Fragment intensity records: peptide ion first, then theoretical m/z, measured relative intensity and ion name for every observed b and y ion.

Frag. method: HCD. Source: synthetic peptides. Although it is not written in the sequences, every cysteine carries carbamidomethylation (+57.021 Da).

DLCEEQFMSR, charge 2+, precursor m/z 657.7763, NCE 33
175.119[0.242] y1
229.118[0.317] b2
389.149[0.257] b3
463.705[0.029] y7^2
543.721[0.301] y8^2
926.404[1.000] y7
1086.434[0.621] y8

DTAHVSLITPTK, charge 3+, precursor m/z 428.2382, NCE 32
147.113[0.435] y1
173.110[0.047] y3^2
217.082[0.050] b2
223.634[0.031] y4^2
248.160[0.349] y2
345.213[1.000] y3
425.178[0.339] b4
446.261[0.629] y4
498.298[0.034] y9^2
524.246[0.266] b5
533.816[0.037] y10^2
559.345[0.145] y5
611.278[0.357] b6
672.429[0.037] y6
724.362[0.143] b7
759.461[0.244] y7
837.446[0.039] b8
858.529[0.096] y8

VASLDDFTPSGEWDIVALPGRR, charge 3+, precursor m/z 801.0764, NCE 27
171.113[0.203] b2
175.119[0.094] y1
258.145[0.199] b3
335.211[0.022] y6^2
371.229[0.024] b4
384.746[0.017] y7^2
441.288[0.032] y8^2
485.294[0.025] y4
486.256[0.054] b5
591.841[0.025] y10^2
601.283[0.052] b6
684.873[0.020] y12^2
728.389[0.055] y13^2
776.915[1.000] y14^2
827.439[0.513] y15^2
849.399[0.026] b8
881.568[0.039] y8
900.973[0.371] y16^2
958.487[0.349] y17^2
1016.000[0.602] y18^2
1072.542[0.110] y19^2
1116.058[0.263] y20^2
1151.577[0.048] y21^2

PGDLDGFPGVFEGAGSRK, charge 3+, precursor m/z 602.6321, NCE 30
147.113[0.496] y1
155.081[0.321] b2
270.108[0.340] b3
288.167[0.078] y6^2
352.688[0.091] y7^2
383.193[0.072] b4
426.222[0.296] y8^2
447.267[0.186] y4
498.219[0.184] b5
518.305[0.131] y5
552.793[0.715] y11^2
575.326[1.000] y6
654.838[0.089] y13^2
704.369[0.577] y7
712.352[0.208] y14^2
851.437[0.377] y8
854.918[0.287] y17^2
856.384[0.362] b9
955.452[0.285] b10
1104.580[0.113] y11

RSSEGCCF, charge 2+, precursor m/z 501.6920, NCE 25
166.086[0.530] y1
244.140[0.025] b2
259.122[0.040] b5^2
326.117[0.573] y2
331.172[0.040] b3
339.137[0.215] b6^2
419.153[0.064] b7^2
460.215[0.202] b4
486.148[0.039] y3
517.237[0.254] b5
543.169[0.025] y4
677.267[1.000] b6
759.244[0.006] y6
837.298[0.744] b7

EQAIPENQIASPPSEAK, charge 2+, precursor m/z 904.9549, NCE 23
147.113[0.008] y1
218.150[0.017] y2
258.108[0.064] b2
329.146[0.392] b3
347.193[0.009] y3
434.225[0.002] y4
442.230[0.511] b4
531.277[0.013] y5
539.282[0.004] b5
628.330[0.338] y6
668.325[0.007] b6
684.344[0.486] y13^2
715.362[0.124] y7
740.886[0.072] y14^2
776.404[0.029] y15^2
782.368[0.008] b7
786.399[0.095] y8
840.434[0.006] y16^2
899.483[0.054] y9
910.427[0.024] b8
1023.511[0.035] b9
1027.542[0.019] y10
1094.548[0.040] b10
1141.585[0.026] y11
1181.580[0.108] b11
1270.627[0.013] y12
1278.632[0.003] b12
1367.680[1.000] y13
1480.764[0.018] y14
1551.801[0.016] y15

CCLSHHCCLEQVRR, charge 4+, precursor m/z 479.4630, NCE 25
175.119[0.070] y1
279.677[0.090] y4^2
321.069[0.174] b2
329.625[0.027] b5^2
374.183[0.035] y8^3
398.155[0.092] b6^2
419.869[0.504] y9^3
434.153[0.072] b3
465.556[0.253] y10^3
478.170[0.027] b7^2
480.756[0.247] y7^2
494.566[0.553] y11^3
521.185[0.032] b4
532.261[1.000] y12^3
560.771[0.504] y8^2
580.911[0.025] b13^3
585.605[0.572] y13^3
629.301[0.337] y9^2
658.244[0.115] b5
679.249[0.052] b10^2
697.830[0.022] y10^2
741.346[0.056] y11^2

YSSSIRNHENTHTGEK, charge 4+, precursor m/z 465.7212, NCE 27
147.113[0.105] y1
251.103[0.076] b2
286.145[0.016] y5^2
333.177[0.028] y3
393.691[0.015] y7^2
434.225[0.050] y4
458.212[0.020] y8^2
476.220[0.012] b12^3
479.239[0.015] y12^3
508.250[0.097] y13^3
526.741[0.033] y9^2
528.910[0.014] b14^3
537.261[0.529] y14^3
566.271[1.000] y15^3
571.283[0.027] y5
571.924[0.019] b15^3
645.297[0.022] b11^2
672.331[0.020] y6
718.355[0.040] y12^2
761.871[0.058] y13^2
786.374[0.047] y7
915.417[0.021] y8
1522.736[0.014] y13

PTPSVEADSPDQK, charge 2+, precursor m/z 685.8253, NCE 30
147.113[0.090] y1
199.108[0.393] b2
275.171[0.143] y2
487.251[0.106] y4
574.283[0.222] y5
586.775[1.000] y11^2
637.299[0.115] y12^2
689.310[0.116] y6
760.347[0.166] y7
889.390[0.233] y8
988.458[0.151] y9
1075.490[0.149] y10
1172.543[0.536] y11

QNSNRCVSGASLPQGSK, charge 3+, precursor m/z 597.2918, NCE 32
147.113[0.072] y1
234.145[0.077] y2
243.109[0.041] b2
258.642[0.056] y5^2
291.166[0.141] y3
300.646[0.051] b5^2
315.184[0.011] y6^2
380.661[0.072] b6^2
419.225[0.028] y4
430.196[0.045] b7^2
473.712[0.014] b8^2
502.222[0.012] b9^2
516.278[1.000] y5
581.257[0.015] b11^2
600.285[0.041] b5
629.362[0.105] y6
673.846[0.035] y13^2
716.394[0.349] y7
730.867[0.097] y14^2
760.315[0.040] b6
774.383[0.326] y15^2
787.431[0.113] y8
822.381[0.017] b16^2
831.405[0.169] y16^2
844.452[0.295] y9
859.384[0.042] b7
931.484[0.403] y10
946.416[0.014] b8
1161.507[0.010] b11

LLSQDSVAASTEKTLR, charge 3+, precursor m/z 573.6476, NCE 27
175.119[0.025] y1
227.175[0.162] b2
259.176[0.003] y4^2
288.203[0.004] y2
314.207[0.019] b3
374.222[0.004] y6^2
389.251[0.009] y3
417.738[0.009] y7^2
442.266[0.005] b4
453.256[0.013] y8^2
488.775[0.040] y9^2
517.346[0.011] y4
538.309[0.022] y10^2
557.293[0.006] b5
581.825[0.079] y11^2
639.338[0.176] y12^2
644.325[0.038] b6
646.388[0.009] y5
703.368[0.097] y13^2
716.370[0.008] b14^2
746.884[1.000] y14^2
803.426[0.118] y15^2
834.468[0.040] y7
905.505[0.039] y8
976.542[0.076] y9
1075.611[0.010] y10
1162.643[0.008] y11
1277.670[0.016] y12

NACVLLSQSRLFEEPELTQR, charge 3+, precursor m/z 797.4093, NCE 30
175.119[0.054] y1
186.087[0.100] b2
346.118[0.282] b3
372.206[0.033] y6^2
445.186[0.103] b4
517.309[0.052] y4
558.270[0.068] b5
646.352[0.027] y5
671.354[0.034] b6
709.375[0.052] y11^2
743.405[0.246] y6
752.891[0.118] y12^2
816.921[0.130] y13^2
860.437[0.670] y14^2
872.447[0.068] y7
916.979[0.650] y15^2
973.521[1.000] y16^2
1001.490[0.077] y8
1023.055[0.546] y17^2
1103.070[0.403] y18^2
1148.558[0.039] y9
1261.642[0.022] y10

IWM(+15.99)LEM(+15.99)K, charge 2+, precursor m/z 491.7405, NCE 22
147.113[0.230] y1
294.148[0.084] y2
300.171[0.288] b2
423.191[0.102] y3
435.198[0.774] y6^2
447.206[0.204] b3
536.275[0.410] y4
683.310[1.000] y5
869.390[0.747] y6